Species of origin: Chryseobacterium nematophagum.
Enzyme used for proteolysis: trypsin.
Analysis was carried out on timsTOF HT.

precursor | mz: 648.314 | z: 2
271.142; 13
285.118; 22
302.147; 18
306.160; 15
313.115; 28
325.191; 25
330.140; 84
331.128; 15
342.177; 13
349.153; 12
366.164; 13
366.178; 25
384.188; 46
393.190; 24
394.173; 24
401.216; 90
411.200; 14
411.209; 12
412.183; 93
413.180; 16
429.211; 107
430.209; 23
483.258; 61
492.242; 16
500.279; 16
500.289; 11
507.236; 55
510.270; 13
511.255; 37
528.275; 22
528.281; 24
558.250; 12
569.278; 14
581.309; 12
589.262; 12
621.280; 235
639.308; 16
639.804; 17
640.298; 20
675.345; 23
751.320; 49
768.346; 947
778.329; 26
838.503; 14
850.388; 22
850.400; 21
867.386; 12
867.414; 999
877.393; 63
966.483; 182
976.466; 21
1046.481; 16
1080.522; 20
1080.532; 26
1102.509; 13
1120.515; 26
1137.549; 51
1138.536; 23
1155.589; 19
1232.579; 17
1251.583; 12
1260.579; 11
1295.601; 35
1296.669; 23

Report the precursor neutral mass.
It comes to 1294.613 Da, via (m/z − 1.00728) × 2.

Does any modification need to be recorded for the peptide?
None.

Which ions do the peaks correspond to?
306.160 -> y2, 393.190 -> y3, 507.236 -> y4, 621.280 -> y5, 768.346 -> y6, 867.414 -> y7, 966.483 -> y8, 1080.522 -> y9, 1137.549 -> y10, 569.278 -> y10^2+, 330.140 -> b4, 429.211 -> b5, 528.275 -> b6, 675.345 -> b7, 751.320 -> y6-NH3, 850.388 -> y7-NH3, 1120.515 -> y10-NH3, 313.115 -> b4-NH3, 411.200 -> b5-H2O, 412.183 -> b5-NH3, 510.270 -> b6-H2O, 511.255 -> b6-NH3, 302.147 -> a4, 401.216 -> a5, 639.308 -> parent-H2O^2+, 639.804 -> parent-NH3^2+, 271.142 -> int. GNV, 342.177 -> int. AGNV

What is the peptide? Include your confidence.
1) SAGNVVFNNSMR | 99%

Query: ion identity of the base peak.
m/z 867.414 = y7; the last 7 residues (VFNNSMR), charge 1+.